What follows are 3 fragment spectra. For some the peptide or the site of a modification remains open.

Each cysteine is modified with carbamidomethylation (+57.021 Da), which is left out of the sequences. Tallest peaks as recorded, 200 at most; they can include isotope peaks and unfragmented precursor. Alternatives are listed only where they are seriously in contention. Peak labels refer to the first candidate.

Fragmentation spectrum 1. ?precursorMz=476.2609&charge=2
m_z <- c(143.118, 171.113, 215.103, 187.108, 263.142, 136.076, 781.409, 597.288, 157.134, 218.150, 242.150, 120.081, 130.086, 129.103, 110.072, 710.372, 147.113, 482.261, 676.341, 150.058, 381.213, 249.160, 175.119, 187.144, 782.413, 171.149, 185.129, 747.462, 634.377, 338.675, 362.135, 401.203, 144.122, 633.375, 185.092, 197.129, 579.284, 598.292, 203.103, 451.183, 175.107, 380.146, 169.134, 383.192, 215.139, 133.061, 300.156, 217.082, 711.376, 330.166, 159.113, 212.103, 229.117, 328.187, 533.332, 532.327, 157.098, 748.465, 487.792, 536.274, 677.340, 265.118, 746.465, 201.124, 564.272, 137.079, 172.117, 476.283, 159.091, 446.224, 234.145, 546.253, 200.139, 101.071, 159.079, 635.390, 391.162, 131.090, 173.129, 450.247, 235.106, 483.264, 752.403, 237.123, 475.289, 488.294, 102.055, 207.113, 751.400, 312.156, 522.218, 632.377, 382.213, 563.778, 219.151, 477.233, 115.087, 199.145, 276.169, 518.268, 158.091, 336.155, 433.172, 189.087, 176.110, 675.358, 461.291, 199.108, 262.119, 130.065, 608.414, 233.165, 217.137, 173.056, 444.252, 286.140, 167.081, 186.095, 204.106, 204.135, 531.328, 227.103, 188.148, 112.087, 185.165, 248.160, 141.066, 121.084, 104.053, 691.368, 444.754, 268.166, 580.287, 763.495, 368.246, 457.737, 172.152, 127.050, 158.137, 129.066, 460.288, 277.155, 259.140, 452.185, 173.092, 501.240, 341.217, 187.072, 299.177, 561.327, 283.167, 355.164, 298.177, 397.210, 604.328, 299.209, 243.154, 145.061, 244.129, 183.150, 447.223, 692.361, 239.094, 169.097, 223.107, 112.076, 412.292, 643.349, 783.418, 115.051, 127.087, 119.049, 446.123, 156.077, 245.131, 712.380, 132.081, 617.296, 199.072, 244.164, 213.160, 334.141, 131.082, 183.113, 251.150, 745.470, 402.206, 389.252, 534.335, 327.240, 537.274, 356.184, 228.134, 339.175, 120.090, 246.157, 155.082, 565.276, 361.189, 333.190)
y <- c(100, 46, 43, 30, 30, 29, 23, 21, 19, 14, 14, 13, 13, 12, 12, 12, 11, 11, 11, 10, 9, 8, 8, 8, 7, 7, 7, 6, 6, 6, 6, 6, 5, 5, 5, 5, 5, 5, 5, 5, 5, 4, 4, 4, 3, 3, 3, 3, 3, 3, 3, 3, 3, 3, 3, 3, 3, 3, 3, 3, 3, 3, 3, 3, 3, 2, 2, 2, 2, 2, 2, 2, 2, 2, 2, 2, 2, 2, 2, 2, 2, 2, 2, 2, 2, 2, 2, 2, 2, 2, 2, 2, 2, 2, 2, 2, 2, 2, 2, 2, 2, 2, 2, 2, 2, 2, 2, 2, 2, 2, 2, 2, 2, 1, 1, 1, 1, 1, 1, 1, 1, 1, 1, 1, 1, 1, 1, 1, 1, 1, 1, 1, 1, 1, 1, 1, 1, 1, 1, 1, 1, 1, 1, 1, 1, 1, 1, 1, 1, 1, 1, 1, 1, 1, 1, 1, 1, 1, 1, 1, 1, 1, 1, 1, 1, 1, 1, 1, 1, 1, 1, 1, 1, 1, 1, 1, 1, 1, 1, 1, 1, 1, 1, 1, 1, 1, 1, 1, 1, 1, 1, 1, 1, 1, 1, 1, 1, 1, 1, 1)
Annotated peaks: 147.113 (y1) | 234.145 (y2) | 381.213 (y3) | 597.288 (y5) | 710.372 (y6) | 781.409 (y7) | 242.150 (b2) | 129.103 (y1-18) | 130.086 (y1-17) | 692.361 (y6-18) | 277.155 (b5-18^2+) | 143.118 (a1) | 327.240 (a3) | 312.156 (internal ITD-18) | 330.166 (internal ITD) | 401.203 (internal AITD) | 451.183 (internal TDFS) | 477.233 (internal ITDF) | 120.081 (F immonium) | 121.084 (F immonium M+1) | 131.090 (y1-17 M+1) | 144.122 (a1 M+1) | 243.154 (b2 M+1) | 382.213 (y3 M+1) | 402.206 (internal AITD M+1) | 452.185 (internal TDFS M+1) | 598.292 (y5 M+1) | 711.376 (y6 M+1) | 712.380 (y6 M+2) | 782.413 (y7 M+1) | 783.418 (y7 M+2)
Best candidate: K(+42.01)AITDFSK - 98%
Cleavages seen: 6 of 7

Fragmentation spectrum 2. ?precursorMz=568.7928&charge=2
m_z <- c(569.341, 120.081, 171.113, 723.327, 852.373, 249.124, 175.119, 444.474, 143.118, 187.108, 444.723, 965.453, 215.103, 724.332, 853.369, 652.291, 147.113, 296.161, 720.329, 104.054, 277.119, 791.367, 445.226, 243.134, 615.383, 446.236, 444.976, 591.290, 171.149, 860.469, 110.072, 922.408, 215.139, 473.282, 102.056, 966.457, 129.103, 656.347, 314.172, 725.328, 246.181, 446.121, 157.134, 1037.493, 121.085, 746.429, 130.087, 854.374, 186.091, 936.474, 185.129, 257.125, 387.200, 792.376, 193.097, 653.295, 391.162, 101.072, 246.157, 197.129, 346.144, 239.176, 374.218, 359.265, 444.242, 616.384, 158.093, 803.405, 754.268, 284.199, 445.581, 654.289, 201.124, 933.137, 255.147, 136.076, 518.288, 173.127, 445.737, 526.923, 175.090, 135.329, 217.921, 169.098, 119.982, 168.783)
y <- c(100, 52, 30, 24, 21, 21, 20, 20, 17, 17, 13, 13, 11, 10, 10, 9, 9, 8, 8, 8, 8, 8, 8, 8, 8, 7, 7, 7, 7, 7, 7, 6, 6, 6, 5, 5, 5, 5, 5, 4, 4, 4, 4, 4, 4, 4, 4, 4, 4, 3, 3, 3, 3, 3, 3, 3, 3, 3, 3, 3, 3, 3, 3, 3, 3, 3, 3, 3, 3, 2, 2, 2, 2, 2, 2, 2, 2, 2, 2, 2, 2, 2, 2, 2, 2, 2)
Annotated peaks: no ion series assigned
Best candidate: unknown

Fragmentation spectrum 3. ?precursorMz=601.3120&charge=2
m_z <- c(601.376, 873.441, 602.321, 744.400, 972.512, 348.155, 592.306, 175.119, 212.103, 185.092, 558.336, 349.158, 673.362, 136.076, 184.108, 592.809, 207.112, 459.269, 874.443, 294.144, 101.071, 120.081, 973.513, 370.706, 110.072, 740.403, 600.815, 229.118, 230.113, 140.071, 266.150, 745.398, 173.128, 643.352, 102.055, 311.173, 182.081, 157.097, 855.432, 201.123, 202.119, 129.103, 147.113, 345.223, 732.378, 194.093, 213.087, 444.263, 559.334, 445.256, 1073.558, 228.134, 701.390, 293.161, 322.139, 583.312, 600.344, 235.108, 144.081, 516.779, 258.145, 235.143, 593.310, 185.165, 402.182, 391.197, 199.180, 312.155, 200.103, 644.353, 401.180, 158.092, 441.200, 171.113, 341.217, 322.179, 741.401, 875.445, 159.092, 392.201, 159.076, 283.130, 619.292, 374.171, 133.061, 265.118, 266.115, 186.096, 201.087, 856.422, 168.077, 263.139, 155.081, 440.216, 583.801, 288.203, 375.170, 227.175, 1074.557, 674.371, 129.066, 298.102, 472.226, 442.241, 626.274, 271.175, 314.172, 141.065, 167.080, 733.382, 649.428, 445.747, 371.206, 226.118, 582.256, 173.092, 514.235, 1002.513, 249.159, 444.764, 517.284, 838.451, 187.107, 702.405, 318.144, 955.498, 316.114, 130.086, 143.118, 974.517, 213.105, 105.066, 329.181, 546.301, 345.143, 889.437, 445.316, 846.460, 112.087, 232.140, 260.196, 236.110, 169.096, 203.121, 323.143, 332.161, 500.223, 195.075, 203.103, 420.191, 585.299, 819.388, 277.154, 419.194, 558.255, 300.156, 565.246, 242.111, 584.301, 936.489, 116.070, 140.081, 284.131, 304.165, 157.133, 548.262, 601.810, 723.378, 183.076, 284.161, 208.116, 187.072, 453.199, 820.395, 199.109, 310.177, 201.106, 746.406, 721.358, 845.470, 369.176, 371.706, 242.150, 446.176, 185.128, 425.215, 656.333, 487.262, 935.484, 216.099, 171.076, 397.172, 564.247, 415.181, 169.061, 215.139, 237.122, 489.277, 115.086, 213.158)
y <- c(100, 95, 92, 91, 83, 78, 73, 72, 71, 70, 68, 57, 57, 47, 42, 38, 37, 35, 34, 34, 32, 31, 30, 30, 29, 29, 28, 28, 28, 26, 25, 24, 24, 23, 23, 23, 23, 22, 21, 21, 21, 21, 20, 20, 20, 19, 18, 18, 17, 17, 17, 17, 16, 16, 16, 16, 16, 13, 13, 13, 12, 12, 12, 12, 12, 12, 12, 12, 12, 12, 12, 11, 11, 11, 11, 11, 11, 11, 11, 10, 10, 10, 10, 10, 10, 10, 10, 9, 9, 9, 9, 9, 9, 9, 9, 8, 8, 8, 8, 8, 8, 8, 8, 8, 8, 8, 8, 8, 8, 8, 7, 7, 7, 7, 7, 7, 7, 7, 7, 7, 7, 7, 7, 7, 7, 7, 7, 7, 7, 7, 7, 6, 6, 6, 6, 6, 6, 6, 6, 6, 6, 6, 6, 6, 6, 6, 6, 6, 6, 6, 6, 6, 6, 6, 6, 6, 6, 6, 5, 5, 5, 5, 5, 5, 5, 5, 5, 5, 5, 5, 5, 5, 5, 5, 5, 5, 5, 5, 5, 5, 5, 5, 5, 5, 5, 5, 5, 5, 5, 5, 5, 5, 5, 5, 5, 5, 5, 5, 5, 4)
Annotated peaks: 147.113 (y1) | 294.144 (y2) | 673.362 (y5) | 744.400 (y6) | 873.441 (y7) | 972.512 (y8) | 228.134 (b2) | 656.333 (b6) | 129.103 (y1-18) | 130.086 (y1-17) | 855.432 (y7-18) | 856.422 (y7-17) | 955.498 (y8-17) | 310.177 (b3-17) | 889.437 (b8-17) | 101.071 (a1) | 102.055 (E immonium) | 110.072 (H immonium) | 674.371 (y5 M+1) | 745.398 (y6 M+1) | 746.406 (y6 M+2) | 874.443 (y7 M+1) | 875.445 (y7 M+2) | 973.513 (y8 M+1) | 974.517 (y8 M+2)
Best candidate: QVVEAEHLM(+15.99)K at M+2 - 95%; Q(+0.98)VVEAEHLM(+15.99)K at M+1 - 5%
Deamidation and a 13C precursor both add about 1 Da.
Cleavages seen: 7 of 9

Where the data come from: The material is from Oryza sativa. Measured on LTQ Orbitrap Velos.